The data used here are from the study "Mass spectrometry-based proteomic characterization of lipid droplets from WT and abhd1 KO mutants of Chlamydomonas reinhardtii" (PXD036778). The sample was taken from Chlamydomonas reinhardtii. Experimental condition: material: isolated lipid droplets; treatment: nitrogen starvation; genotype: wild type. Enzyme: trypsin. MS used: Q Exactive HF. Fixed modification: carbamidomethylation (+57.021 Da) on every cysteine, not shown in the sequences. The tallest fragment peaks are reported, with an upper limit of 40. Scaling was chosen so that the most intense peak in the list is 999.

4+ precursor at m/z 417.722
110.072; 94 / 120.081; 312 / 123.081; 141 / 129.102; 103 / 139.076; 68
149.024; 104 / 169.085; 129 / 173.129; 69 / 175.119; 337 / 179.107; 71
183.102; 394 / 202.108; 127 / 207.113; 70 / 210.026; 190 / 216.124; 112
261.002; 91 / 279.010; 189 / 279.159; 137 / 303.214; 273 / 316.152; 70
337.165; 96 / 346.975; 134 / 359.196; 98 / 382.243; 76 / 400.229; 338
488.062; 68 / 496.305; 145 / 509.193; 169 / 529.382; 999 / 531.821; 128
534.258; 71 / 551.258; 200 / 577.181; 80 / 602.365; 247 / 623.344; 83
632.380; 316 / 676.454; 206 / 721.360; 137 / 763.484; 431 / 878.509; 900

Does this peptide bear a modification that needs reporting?
Yes. What should be reported: oxidation on M1.

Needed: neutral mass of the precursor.
It comes to 1666.859 Da, via (m/z − 1.00728) × 4.

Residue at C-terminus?
R (arginine).

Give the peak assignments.
110.072 immonium H
120.081 immonium F
175.119 y1
303.214 y2
316.152 LDS internal
382.243 y6^2+
496.305 y8^2+
509.193 b4
529.382 y4
531.821 y9^2+
676.454 y5
763.484 y6
878.509 y7

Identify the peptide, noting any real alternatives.
1) M(ox)SHHPALDSFLLKR - 99%